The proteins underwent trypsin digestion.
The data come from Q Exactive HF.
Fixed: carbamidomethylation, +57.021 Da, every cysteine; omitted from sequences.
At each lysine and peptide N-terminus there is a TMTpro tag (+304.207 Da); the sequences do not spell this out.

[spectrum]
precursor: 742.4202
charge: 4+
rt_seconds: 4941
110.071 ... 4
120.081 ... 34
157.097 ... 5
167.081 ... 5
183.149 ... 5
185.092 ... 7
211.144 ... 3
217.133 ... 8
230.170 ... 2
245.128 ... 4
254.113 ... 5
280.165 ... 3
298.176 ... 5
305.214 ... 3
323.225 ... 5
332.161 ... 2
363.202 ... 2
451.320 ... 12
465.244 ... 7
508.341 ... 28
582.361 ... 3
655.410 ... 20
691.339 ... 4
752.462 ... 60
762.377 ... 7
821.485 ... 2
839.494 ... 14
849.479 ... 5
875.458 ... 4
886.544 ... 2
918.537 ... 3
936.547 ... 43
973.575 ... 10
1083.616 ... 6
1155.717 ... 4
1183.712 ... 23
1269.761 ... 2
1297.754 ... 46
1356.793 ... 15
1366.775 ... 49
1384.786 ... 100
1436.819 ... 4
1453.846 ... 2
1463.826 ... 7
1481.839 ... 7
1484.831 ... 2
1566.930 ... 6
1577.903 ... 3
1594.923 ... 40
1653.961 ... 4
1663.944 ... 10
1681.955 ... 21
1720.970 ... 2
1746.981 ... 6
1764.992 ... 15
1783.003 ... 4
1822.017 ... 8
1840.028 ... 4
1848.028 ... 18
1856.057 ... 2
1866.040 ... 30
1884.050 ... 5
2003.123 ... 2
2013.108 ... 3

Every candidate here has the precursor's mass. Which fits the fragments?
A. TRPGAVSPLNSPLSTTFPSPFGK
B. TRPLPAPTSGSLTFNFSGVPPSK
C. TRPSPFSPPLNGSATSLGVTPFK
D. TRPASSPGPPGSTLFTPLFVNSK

Selected: A, TRPGAVSPLNSPLSTTFPSPFGK. Matching the b and y ions to the spectrum gives 17 for A, 2 for B, 2 for C and 2 for D.

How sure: secure
Explained peaks: 120.08 [imm(F)], 157.10 [internal SP-CO], 167.08 [internal SP-H2O], 183.15 [internal PL-CO], 185.09 [internal SP], 211.14 [internal PL], 217.13 [internal FP-CO], 245.13 [internal FP], 280.17 [internal SPL-H2O], 298.18 [internal SPL], 305.21 [tag ion], 332.16 [internal FPS], 451.32 [y1], 508.34 [y2], 655.41 [y3], 752.46 [y4], 821.49 [y5-H2O], 839.49 [y5], 886.54 [b6], 918.54 [y6-H2O], 936.55 [y6], 973.58 [b7], 1083.62 [y7], 1155.72 [a9], 1183.71 [b9], 1269.76 [a10], 1297.75 [b10], 1356.79 [a11], 1366.78 [b11-H2O], 1384.79 [b11], 1453.85 [a12], 1463.83 [b12-H2O], 1481.84 [b12], 1566.93 [a13], 1577.90 [b13-NH3], 1594.92 [b13], 1653.96 [a14], 1663.94 [b14-H2O], 1681.96 [b14], 1764.99 [b15-H2O], 1783.00 [b15], 1856.06 [a16], 1866.04 [b16-H2O], 1884.05 [b16], 2013.11 [b17-H2O]